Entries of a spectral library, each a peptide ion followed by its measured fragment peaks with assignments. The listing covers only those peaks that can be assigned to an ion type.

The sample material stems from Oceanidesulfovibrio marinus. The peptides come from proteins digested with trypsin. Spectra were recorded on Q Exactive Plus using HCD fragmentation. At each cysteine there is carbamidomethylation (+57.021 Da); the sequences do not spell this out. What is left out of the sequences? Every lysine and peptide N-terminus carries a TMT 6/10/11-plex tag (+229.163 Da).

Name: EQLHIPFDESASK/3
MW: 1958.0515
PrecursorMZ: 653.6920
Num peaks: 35
110.0714 53 Imm-H
120.0808 3 Imm-F
217.1331 31 int(PF-CO)
223.1551 3 y(2)-H2O++
230.1698 13 intact tag
245.1279 16 int(PF)
263.1018 3 int(FD)
359.2115 3 b(1)
360.1546 27 int(PFD)
369.2100 100 b(4)++
376.2747 26 y(1)
425.7518 16 b(5)++
463.3068 79 y(2)
487.2703 11 b(2)
489.1973 12 int(PFDE)
534.3441 24 y(3)
546.2802 4 y(8)-H2O++
547.8134 2 b(7)++
555.2870 34 y(8)++
572.3596 7 a(3)
576.2298 4 int(PFDES)
600.3545 50 b(3)
605.3235 6 b(8)++
611.8278 5 y(9)++
621.3759 33 y(4)
669.8465 3 b(9)++
709.4197 12 a(4)
732.4088 5 y(5)-H2O
737.4133 70 b(4)
750.4181 19 y(5)
822.5010 7 a(5)
850.4975 38 b(5)
865.4456 24 y(6)
1012.5142 12 y(7)
1109.5668 43 y(8)
Chance of being right: 0.99